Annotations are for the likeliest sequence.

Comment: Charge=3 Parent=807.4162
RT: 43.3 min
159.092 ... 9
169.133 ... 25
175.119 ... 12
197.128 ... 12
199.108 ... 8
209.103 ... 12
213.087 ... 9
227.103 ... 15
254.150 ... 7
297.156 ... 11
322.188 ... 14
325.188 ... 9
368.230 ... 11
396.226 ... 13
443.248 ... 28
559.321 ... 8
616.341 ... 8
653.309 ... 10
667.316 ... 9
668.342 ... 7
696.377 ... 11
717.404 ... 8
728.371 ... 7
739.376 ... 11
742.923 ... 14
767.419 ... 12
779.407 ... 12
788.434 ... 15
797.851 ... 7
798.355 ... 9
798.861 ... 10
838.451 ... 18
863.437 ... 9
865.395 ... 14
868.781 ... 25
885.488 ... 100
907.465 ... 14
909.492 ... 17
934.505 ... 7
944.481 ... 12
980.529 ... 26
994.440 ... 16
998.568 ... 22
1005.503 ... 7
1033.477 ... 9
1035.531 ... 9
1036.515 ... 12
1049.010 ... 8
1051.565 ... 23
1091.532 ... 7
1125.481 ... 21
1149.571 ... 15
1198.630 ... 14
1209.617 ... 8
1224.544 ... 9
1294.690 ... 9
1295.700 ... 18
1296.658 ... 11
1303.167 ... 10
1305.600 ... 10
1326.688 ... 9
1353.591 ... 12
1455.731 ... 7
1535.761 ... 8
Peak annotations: {"y(9)+": 885.488, "y(9)++": 443.248, "y(10)+": 998.568, "y(8)+": 788.434, "b(3)+": 322.188, "internal PLGQ": 396.226, "b(2)+": 209.103, "b(13)-H2O+": 1305.600, "b(13)-H2O++": 653.309, "b(7)+": 717.404, "b(15)+": 1535.761, "b(10)+": 1005.503}
Peptide matches:
1. AHLPLGQSNSC(pam)GSVLPPSLAAMAK | long shot, 35%
Measured neutral mass: 2419.227 Da

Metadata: Derived from Homo sapiens. The sample: strain: HEK-293T; material: cells; genotype: Flag empty vector; treatment: anti-Flag immunoprecipitation; time: 48 h after transfection; extract: Flag M2-agarose pull-down, SDS-PAGE. Digest: trypsin. Acquired on Orbitrap Fusion Lumos with HCD.